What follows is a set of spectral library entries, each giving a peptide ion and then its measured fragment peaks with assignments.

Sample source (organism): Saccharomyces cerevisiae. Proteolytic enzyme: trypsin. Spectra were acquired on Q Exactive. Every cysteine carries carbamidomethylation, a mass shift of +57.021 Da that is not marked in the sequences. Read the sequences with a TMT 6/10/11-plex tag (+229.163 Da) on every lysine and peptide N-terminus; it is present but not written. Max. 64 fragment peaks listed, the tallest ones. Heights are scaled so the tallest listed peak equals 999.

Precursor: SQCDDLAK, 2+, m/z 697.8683
110.071 51
136.076 27
173.150 75
175.119 50
175.157 31
176.160 71
181.264 21
186.153 49
188.160 85
228.511 129
229.186 20
230.171 999 intact tag
237.062 25
248.181 35
287.192 25
289.208 91 a1
301.208 38
301.242 20
315.260 35
317.203 153 b1
330.271 24
343.253 20
344.214 22
376.276 291 y1
393.233 56
417.265 68 a2
445.261 77 b2
447.314 143 y2
505.318 30
560.398 176 y3
577.297 56 a3
605.291 37 b3
619.364 20
626.349 26
654.344 24
665.867 34
674.871 35
675.426 141 y4
688.860 22 parent-H2O(2+)
689.358 31 parent-NH3(2+)
720.319 183 b4
763.363 38
790.449 55 y5
817.334 23 b5-H2O
835.347 440 b5
901.442 26
913.231 20
920.437 30 a6
948.431 191 b6
950.481 59 y6
991.468 33 a7
1018.509 25
1019.468 104 b7
1036.487 20
1037.477 72
1061.511 24 y7-NH3
1165.575 61
1173.600 23
1218.607 36
1219.593 58
1222.595 55
1236.614 201
1237.615 248
1239.622 220
Est. probability: 0.99

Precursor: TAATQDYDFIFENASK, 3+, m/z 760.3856
110.072 431
120.081 645 imm. F
136.076 348 imm. Y
173.150 71
175.119 89
175.145 183
176.160 80
183.150 97
188.160 69
211.145 69
215.140 201
227.103 58
228.135 71
230.171 999 intact tag
233.165 75
244.093 61
246.182 113
248.182 148
283.104 69
296.149 330
315.260 71
317.219 117
331.219 61 b1
338.693 107
340.188 80
343.255 117
352.691 87
376.277 367 y1
401.691 87
404.731 57
410.205 812
429.267 56
430.288 61
431.263 209
432.230 105
449.252 81
459.738 126
463.309 168 y2
473.294 102 b3
477.247 190
489.362 56
534.346 69 y3
542.351 61
544.347 211
546.318 62
574.342 88 b4
591.290 242
645.385 96
648.389 89 y4
658.401 170
691.416 215
702.398 73 b5
704.373 119
731.379 59
817.427 154 b6
819.403 379
819.474 93
857.458 71
918.471 130
924.502 71 y6
948.522 64
1068.450 64
1095.518 235 b8
1242.584 57 b9
Est. probability: 0.99

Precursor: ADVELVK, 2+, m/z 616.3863
120.081 30
136.076 43
173.150 60
175.119 56
175.157 35
176.160 92
186.153 48
188.160 105
199.108 36
228.514 33
230.171 999 intact tag
273.213 92 a1
301.208 116 b1
301.245 98
329.240 87
344.149 30 internal DVE
344.250 38
345.198 32
362.207 83
372.245 36
376.277 414 y1
386.261 85
390.202 220
416.235 316 b2
447.314 106
471.351 52
475.292 68
475.346 102 y2
485.331 30
487.275 41
487.309 67 a3
499.347 61
502.329 32
503.288 146
503.331 68
515.304 88 b3
517.355 37
545.314 76
546.328 39
559.294 201
560.398 39
574.324 169
588.357 47
588.429 105 y3
644.347 279 b4
657.451 206
658.455 251
671.394 38
717.474 81 y4
728.489 44
729.436 44 a5
729.492 76
743.434 39
757.430 242 b5
785.466 45
816.542 91 y5
842.578 38
856.501 139 b6
874.511 36
931.572 65 y6
1002.609 92
1073.648 241
1074.647 337
1076.657 208
Est. probability: 0.98